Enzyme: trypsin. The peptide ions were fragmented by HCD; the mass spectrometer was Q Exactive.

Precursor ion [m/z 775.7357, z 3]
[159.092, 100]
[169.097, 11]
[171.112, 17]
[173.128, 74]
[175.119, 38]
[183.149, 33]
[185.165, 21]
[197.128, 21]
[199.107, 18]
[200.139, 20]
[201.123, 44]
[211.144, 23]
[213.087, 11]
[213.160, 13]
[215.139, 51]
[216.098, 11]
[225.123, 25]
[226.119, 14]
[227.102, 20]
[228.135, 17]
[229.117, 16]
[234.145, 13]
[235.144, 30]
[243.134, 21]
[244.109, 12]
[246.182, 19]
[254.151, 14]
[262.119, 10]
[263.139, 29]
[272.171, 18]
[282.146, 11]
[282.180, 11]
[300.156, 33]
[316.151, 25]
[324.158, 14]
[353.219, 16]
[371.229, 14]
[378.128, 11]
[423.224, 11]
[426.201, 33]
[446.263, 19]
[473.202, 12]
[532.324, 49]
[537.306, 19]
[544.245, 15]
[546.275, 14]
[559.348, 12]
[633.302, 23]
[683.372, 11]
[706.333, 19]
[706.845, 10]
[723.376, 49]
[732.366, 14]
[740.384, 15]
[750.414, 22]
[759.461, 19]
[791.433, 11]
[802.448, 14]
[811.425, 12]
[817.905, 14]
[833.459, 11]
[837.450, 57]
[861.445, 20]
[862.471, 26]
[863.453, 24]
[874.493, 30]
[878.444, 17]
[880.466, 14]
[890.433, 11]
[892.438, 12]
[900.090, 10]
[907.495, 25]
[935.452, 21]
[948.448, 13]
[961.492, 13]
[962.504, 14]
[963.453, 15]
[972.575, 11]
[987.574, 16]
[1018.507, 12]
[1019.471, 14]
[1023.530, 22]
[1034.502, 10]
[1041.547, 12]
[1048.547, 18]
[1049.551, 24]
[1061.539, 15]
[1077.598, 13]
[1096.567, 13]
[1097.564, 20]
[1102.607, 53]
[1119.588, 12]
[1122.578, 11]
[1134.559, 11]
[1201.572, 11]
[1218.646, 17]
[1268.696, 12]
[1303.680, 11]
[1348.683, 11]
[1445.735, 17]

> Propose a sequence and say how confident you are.
VYYVLNQPPEVWSGGVGFVSK (prob. 99%)

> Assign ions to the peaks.
159.092	immonium W
234.145	y2
235.144	a2
263.139	b2
324.158	PPE internal
423.224	PPEV internal
426.201	b3
537.306	y5
723.376	y14 2+
750.414	y8
837.450	y9
880.466	b7
892.438	y17-NH3 2+
1023.530	y10
1122.578	y11
1348.683	y13
1445.735	y14

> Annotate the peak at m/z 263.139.
The peak at m/z 263.139 belongs to b2, i.e. the first 2 residues (VY), charge 1+.

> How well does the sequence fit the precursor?
Referenced to the computed m/z of 775.7353, the error is +0.5 ppm.